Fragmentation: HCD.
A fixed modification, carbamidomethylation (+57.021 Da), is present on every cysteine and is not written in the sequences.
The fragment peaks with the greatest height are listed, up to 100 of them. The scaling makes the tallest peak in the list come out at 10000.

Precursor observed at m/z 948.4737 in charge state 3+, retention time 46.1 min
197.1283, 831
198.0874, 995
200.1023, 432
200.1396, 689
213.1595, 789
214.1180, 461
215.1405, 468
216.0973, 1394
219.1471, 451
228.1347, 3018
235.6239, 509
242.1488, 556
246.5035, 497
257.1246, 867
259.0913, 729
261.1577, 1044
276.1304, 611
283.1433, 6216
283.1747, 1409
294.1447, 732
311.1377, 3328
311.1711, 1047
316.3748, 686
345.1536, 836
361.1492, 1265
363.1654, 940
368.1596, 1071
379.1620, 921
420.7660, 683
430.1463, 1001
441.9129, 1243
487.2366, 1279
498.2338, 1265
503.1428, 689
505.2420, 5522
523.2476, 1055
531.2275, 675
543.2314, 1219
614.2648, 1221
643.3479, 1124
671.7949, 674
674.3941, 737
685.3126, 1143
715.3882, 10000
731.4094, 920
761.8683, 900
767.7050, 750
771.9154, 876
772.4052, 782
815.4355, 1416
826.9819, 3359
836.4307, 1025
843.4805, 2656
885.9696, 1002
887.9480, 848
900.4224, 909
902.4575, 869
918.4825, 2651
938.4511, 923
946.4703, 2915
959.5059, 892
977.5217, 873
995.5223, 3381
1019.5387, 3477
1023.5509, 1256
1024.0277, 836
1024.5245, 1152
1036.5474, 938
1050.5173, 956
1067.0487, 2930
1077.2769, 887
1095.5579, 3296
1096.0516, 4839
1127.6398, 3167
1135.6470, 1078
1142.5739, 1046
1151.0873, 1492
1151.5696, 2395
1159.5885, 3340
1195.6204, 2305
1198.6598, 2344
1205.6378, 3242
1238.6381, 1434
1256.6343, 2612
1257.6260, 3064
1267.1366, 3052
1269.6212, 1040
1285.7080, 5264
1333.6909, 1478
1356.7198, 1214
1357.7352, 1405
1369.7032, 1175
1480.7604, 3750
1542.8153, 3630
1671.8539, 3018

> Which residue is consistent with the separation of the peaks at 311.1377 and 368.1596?
Difference 57.0219, in line with glycine (G) (residue mass 57.0215).

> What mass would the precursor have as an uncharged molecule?
2842.399 Da, from (m/z − 1.00728) × 3.

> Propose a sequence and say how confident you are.
YFGSAQGSQFVEWASAGNLKPVWASR
Reliability: 0.90

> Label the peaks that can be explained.
198.09 (int(GSA-H2O)) | 216.10 (int(GSA)) | 257.12 (int(AQG)) | 283.14 (a2+) | 311.14 (b2+) | 345.15 (int(WAS)) | 363.17 (int(SQF)) | 368.16 (b3+) | 643.35 (y12++) | 715.39 (y6+) | 771.92 (y14++) | 836.43 (y15++) | 843.48 (y7+) | 885.97 (y16++) | 959.51 (y17++) | 1023.55 (y18++) | 1067.05 (y19++) | 1095.56 (y20++) | 1096.05 (y20++ 13C) | 1127.64 (y10+) | 1151.09 (y21-NH3++) | 1159.59 (y21++) | 1198.66 (y11+) | 1238.64 (y23++) | 1267.14 (y24++) | 1285.71 (y12+) | 1356.72 (y13+) | 1542.82 (y14+) | 1671.85 (y15+)

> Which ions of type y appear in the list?
y6, y7, y10, y11, y12, y13, y14, y15, y16, y17, y18, y19, y20, y21, y23 and y24.